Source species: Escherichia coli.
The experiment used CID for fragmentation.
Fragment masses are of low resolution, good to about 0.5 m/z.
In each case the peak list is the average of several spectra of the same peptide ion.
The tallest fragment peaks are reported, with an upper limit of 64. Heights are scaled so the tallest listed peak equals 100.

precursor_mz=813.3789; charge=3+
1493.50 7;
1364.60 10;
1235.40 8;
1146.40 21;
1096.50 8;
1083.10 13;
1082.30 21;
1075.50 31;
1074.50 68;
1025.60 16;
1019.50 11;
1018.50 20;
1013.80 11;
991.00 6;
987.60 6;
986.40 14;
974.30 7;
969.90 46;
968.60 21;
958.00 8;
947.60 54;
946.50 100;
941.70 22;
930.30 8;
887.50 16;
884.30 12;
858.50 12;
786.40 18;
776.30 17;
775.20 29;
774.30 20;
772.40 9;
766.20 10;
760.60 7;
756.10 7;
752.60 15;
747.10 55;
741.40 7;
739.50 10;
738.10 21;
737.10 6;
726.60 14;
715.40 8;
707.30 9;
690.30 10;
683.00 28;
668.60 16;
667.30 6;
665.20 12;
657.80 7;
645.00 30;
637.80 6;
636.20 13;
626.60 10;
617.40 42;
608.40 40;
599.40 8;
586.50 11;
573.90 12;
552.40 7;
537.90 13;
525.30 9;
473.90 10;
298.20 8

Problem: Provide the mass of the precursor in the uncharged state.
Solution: 2437.115 Da, found by subtracting 1.00728 from the m/z and multiplying the difference by 3.

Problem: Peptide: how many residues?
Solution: Length: 20 residues.

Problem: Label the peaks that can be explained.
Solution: y8 = 946.50 | y8++ = 473.90 | y9 = 1074.50 | y9++ = 537.90 | y18++ = 1096.50 | b6 = 774.30 | b7 = 887.50 | b8 = 1018.50 | b9 = 1146.40 | b9++ = 573.90 | b10++ = 617.40 | b11 = 1364.60 | b11++ = 683.00 | b12++ = 747.10 | b17++ = 1025.60 | b18++ = 1082.30 | y11-H2O++ = 637.80 | b10-H2O++ = 608.40 | y8 iso1 = 947.60 | b8 iso1 = 1019.50 | y9 iso1 = 1075.50

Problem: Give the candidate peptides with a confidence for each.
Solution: C(+57.02)SM(+15.99)IEHIMQSMQFPAELIEK [confident]

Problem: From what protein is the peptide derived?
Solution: Negative modulator of initiation of replication (seqA, P0AFY8), residues 157 to 176.

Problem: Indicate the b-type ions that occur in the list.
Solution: b6, b7, b8, b9, b10, b11, b12, b17 and b18.

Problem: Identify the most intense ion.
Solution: The peak at m/z 946.50 is y8: the last 8 residues (FPAELIEK), charge 1+.

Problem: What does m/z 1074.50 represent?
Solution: m/z 1074.50: y9, the last 9 residues (QFPAELIEK), charge 1+.